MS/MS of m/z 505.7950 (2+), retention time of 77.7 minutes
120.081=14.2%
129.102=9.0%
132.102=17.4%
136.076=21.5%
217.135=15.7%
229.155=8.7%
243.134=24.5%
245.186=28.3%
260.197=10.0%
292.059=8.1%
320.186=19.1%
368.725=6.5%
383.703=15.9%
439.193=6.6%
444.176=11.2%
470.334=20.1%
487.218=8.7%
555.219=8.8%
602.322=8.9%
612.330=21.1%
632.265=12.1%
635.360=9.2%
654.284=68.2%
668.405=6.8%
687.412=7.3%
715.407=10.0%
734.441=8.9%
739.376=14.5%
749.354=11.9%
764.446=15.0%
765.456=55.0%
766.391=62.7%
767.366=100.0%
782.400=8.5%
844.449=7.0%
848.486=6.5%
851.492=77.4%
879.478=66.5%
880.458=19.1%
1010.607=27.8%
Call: MLRGPGPGLL 90%
Mods: none
Calculated monoisotopic mass: 1009.5743 Da
Precursor mass error: +1.2 ppm
Matched intensity: 35%
Taxon: Homo sapiens
Neutral mass: 1009.575 Da
Stretches of unproven order: M1-G6, P7-G8
Peak assignments: 132.102: y_1, 245.186: y_2, 612.330: b_6, 766.391: b_8, 383.703: b_8^2, 879.478: b_9, 217.135: a_2, 851.492: a_9

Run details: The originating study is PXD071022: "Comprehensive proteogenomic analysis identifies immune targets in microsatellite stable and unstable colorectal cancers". The sample comes from Homo sapiens. Experimental condition: material: primary tumor tissue (colon); clinical group: colorectal adenocarcinoma; extract: HLA class I peptides (W6/32 immunoprecipitation). The spectra come from peptides that were not subjected to protease digestion. Data acquired on Orbitrap Ascend.